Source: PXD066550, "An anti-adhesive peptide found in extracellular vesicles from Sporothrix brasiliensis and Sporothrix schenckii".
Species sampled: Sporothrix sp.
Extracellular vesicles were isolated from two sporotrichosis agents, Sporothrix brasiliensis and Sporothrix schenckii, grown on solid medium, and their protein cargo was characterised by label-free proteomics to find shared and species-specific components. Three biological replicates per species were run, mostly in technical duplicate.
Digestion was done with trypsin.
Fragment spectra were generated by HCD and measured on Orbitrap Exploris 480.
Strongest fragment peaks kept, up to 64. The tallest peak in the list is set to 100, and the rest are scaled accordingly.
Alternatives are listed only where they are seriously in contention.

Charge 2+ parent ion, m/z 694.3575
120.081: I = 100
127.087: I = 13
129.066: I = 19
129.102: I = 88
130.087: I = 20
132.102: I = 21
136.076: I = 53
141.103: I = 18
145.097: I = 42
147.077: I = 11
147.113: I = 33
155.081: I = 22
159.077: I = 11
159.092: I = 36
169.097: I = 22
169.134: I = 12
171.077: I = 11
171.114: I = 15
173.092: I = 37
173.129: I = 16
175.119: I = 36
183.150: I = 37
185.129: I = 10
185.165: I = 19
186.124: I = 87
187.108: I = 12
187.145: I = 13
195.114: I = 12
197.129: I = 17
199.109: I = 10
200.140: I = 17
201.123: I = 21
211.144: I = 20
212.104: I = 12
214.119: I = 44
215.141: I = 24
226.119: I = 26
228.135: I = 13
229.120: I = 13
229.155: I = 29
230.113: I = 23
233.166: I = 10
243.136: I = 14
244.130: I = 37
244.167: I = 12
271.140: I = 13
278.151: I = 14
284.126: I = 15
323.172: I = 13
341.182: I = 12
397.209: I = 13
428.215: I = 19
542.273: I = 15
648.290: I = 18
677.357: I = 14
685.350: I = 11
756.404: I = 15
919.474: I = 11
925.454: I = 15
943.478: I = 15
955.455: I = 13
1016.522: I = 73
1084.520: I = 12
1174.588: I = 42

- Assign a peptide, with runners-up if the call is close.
  NVGTPYTIYFGR
Match probability: 99%

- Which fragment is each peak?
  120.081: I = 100 [immonium F]
127.087: I = 13 [unknown]
129.066: I = 19 [unknown]
129.102: I = 88 [unknown]
130.087: I = 20 [unknown]
132.102: I = 21 [unknown]
136.076: I = 53 [immonium Y]
141.103: I = 18 [unknown]
145.097: I = 42 [unknown]
147.077: I = 11 [unknown]
147.113: I = 33 [unknown]
155.081: I = 22 [unknown]
159.077: I = 11 [unknown]
159.092: I = 36 [unknown]
169.097: I = 22 [unknown]
169.134: I = 12 [unknown]
171.077: I = 11 [unknown]
171.114: I = 15 [unknown]
173.092: I = 37 [unknown]
173.129: I = 16 [unknown]
175.119: I = 36 [y1]
183.150: I = 37 [unknown]
185.129: I = 10 [unknown]
185.165: I = 19 [unknown]
186.124: I = 87 [a2]
187.108: I = 12 [unknown]
187.145: I = 13 [unknown]
195.114: I = 12 [unknown]
197.129: I = 17 [unknown]
199.109: I = 10 [unknown]
200.140: I = 17 [unknown]
201.123: I = 21 [unknown]
211.144: I = 20 [unknown]
212.104: I = 12 [unknown]
214.119: I = 44 [b2]
215.141: I = 24 [unknown]
226.119: I = 26 [unknown]
228.135: I = 13 [unknown]
229.120: I = 13 [unknown]
229.155: I = 29 [unknown]
230.113: I = 23 [unknown]
233.166: I = 10 [unknown]
243.136: I = 14 [unknown]
244.130: I = 37 [unknown]
244.167: I = 12 [unknown]
271.140: I = 13 [b3]
278.151: I = 14 [unknown]
284.126: I = 15 [unknown]
323.172: I = 13 [unknown]
341.182: I = 12 [unknown]
397.209: I = 13 [unknown]
428.215: I = 19 [unknown]
542.273: I = 15 [y4]
648.290: I = 18 [unknown]
677.357: I = 14 [unknown]
685.350: I = 11 [p-H2O^2]
756.404: I = 15 [y6]
919.474: I = 11 [y7]
925.454: I = 15 [unknown]
943.478: I = 15 [unknown]
955.455: I = 13 [unknown]
1016.522: I = 73 [y8]
1084.520: I = 12 [unknown]
1174.588: I = 42 [y10]

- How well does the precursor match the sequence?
  The m/z calculates to 694.3539, so the error is +5.2 ppm.

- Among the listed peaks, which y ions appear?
  y1, y4, y6, y7, y8 and y10.

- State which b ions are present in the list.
  b2 and b3.

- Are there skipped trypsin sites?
  Count: 0.